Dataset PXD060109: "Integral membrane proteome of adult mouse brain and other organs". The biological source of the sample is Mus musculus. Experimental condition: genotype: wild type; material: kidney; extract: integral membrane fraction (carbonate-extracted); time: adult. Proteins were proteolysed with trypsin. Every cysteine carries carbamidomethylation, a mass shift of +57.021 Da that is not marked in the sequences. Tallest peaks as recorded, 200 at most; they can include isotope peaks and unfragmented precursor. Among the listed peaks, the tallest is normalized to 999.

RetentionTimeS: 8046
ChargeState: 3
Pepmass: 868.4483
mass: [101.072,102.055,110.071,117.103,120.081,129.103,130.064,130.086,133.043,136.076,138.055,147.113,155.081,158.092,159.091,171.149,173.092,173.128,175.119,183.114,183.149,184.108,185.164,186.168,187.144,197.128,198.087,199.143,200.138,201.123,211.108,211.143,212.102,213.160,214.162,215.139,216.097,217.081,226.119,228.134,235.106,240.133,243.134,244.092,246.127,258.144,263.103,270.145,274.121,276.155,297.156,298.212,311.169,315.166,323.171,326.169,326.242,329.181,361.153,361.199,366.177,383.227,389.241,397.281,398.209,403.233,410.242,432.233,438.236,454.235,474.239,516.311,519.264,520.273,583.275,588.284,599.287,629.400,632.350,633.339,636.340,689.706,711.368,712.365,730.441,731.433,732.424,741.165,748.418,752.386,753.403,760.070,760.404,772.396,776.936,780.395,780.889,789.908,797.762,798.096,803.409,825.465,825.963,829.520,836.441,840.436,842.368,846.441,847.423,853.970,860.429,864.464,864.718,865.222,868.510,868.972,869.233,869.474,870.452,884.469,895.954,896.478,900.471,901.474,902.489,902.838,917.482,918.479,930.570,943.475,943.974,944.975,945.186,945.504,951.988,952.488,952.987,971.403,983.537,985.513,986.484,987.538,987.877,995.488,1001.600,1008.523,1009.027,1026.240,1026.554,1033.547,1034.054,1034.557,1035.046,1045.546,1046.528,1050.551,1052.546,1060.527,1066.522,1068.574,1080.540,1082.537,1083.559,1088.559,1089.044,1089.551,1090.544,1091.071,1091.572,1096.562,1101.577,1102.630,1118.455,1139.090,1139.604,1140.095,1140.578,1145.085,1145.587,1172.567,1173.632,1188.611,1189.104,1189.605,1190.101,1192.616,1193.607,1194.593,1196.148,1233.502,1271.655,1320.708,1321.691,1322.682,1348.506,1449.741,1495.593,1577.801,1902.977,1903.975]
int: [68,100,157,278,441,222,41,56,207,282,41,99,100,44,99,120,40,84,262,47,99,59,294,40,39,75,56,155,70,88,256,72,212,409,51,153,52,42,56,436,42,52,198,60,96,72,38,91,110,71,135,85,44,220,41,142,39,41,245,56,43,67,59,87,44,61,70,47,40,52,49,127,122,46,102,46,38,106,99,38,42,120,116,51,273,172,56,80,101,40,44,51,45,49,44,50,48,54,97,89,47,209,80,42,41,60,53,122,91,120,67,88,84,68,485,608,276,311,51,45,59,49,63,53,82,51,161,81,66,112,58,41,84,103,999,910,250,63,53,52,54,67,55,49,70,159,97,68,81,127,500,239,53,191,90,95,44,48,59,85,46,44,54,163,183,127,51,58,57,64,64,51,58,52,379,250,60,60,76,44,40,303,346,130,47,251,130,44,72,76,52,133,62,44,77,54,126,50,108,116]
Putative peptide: VQSLCIPLDQEKFQADVLSAWR (0.99)
Calculated monoisotopic mass: 2602.3214 Da | Precursor error: +0.7 ppm | Share of listed intensity explained: 39% | Backbone bonds with an ion: 18 of 21 | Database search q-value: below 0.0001 | Source protein: Plasmalemma vesicle-associated protein (Plvap, Q91VC4) | Precursor neutral mass: 2602.323 Da
Fragment assignments: {"101.07": "imm Q", "102.06": "imm E", "120.08": "imm F", "133.04": "imm C(cam)", "158.09": "y1-NH3", "159.09": "imm W", "175.12": "y1", "200.14": "a2", "211.11": "b2-NH3", "228.13": "b2", "297.16": "b3-H2O", "311.17": "internal-QSL-H2O", "315.17": "b3", "326.17": "internal-PLD", "329.18": "internal-QSL", "361.15": "internal-SLC", "361.20": "y2", "410.24": "b4-H2O", "432.23": "y3", "474.24": "internal-SLCI", "519.26": "y4", "583.28": "internal-PLDQE", "588.28": "b5", "632.35": "y5", "711.37": "internal-PLDQEK", "712.37": "internal-PLDQEK isotope", "731.43": "y6", "780.40": "b7-H2O", "846.44": "y7", "870.45": "b15-H2O++", "900.47": "y8-NH3", "901.47": "y8-NH3 isotope", "917.48": "y8", "918.48": "y8 isotope", "943.48": "y16-NH3++", "943.97": "y16-NH3++ isotope", "951.99": "y16++", "952.49": "y16++ isotope", "952.99": "y16++ 2nd isotope", "986.48": "b17++", "1008.52": "y17++", "1009.03": "y17++ isotope", "1045.55": "y9", "1088.56": "y18++", "1145.09": "y19++", "1145.59": "y19++ isotope", "1188.61": "y20++", "1189.10": "y20++ isotope", "1189.61": "y20++ 2nd isotope", "1190.10": "y20++ 3rd isotope", "1192.62": "y10", "1320.71": "y11", "1449.74": "y12", "1577.80": "y13", "1902.98": "y16", "1903.98": "y16 isotope"}